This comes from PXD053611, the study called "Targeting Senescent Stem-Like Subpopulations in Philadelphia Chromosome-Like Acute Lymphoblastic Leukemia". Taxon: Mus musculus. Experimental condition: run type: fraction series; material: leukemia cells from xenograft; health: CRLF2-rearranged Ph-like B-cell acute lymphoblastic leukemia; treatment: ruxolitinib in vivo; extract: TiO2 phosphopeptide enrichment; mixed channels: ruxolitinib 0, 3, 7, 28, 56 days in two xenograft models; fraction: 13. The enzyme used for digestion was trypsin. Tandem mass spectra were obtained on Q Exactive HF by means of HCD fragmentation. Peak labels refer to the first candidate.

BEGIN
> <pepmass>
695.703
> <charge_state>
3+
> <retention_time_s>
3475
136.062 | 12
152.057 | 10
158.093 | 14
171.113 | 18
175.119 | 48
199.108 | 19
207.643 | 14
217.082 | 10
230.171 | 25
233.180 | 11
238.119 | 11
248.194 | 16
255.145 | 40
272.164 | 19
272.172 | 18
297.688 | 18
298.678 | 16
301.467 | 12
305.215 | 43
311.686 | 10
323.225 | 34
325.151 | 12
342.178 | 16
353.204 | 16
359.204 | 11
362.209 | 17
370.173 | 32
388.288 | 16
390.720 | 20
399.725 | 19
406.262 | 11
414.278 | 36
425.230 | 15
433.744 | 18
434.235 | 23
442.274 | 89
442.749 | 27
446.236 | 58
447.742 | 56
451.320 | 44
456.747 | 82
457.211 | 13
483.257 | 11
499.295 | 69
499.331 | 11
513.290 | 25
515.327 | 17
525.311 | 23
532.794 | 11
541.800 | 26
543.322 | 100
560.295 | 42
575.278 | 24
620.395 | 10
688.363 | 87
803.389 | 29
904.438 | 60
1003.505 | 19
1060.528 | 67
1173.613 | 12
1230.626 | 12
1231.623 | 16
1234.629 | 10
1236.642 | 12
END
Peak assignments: 175.119 y1, 272.172 y2, 359.204 y3, 446.236 y4, 575.278 y5, 688.363 y6, 803.389 y7, 904.438 y8, 1003.505 y9, 1060.528 y10, 1173.613 y11, 442.274 b1, 543.322 b2, 272.164 b2++, 399.725 b5++, 456.747 b6++, 513.290 b7++, 541.800 b8++, 158.093 y1-NH3, 255.145 y2-NH3, 342.178 y3-NH3, 525.311 b2-H2O, 311.686 b3-H2O++, 362.209 b4-H2O++, 390.720 b5-H2O++, 447.742 b6-H2O++, 532.794 b8-H2O++, 414.278 a1, 515.327 a2, 171.113 int. LG, 199.108 int. TP, 217.082 int. TD, 370.173 int. PTGN, 483.257 int. PTGNL, 305.215 tag ion
ID: [+304.2071]-HTPTGNLGVTDLESSPR - 0.99
Modified residues: a TMTpro tag on the N-terminus
Calculated mass: 2084.0823 Da
Backbone bonds with an ion: 14 of 16
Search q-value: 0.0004
Protein match: Serine/threonine-protein kinase VRK2 (Vrk2, Q8BN21)
Taxon: Mus musculus
Order not fixed by the main ion series: P3-G5